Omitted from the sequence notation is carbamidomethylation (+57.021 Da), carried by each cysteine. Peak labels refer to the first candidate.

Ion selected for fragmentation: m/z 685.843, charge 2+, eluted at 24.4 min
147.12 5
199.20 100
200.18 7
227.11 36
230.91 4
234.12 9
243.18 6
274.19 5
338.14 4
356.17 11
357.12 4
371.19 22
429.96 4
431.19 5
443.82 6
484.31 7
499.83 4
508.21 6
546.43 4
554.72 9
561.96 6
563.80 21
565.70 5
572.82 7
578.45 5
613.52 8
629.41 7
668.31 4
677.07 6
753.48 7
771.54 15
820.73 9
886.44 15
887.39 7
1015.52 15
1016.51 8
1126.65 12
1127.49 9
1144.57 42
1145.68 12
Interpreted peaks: {"y1": 147.12, "a2": 199.20, "b2": 227.11, "y2": 234.12, "b3-H2O": 338.14, "b3": 356.17, "y3": 371.19, "y8 2+": 443.82, "y4": 484.31, "y9 2+": 508.21, "y10-H2O 2+": 563.80, "y10 2+": 572.82, "y5": 613.52, "p-H2O 2+": 677.07, "y7-H2O": 753.48, "y7": 771.54, "y8": 886.44, "b8": 887.39, "y9": 1015.52, "y9 isotope": 1016.51, "y10": 1144.57, "y10 isotope": 1145.68}
Candidate sequences: {"LIEEDGTEIHSK": 0.99}
Theoretical neutral mass: 1369.6725 Da
From protein: 2-dehydropantoate 2-reductase (panE, A0A1S1P5D4)

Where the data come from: The specimen is from Methylorubrum extorquens PA1. Sample conditions: strain: PA1; material: bacterial cells. The digesting enzyme was trypsin. For these measurements the instrument was Orbitrap Fusion and fragmentation was done by HCD. MS2 resolution: low (0.5 m/z tolerance).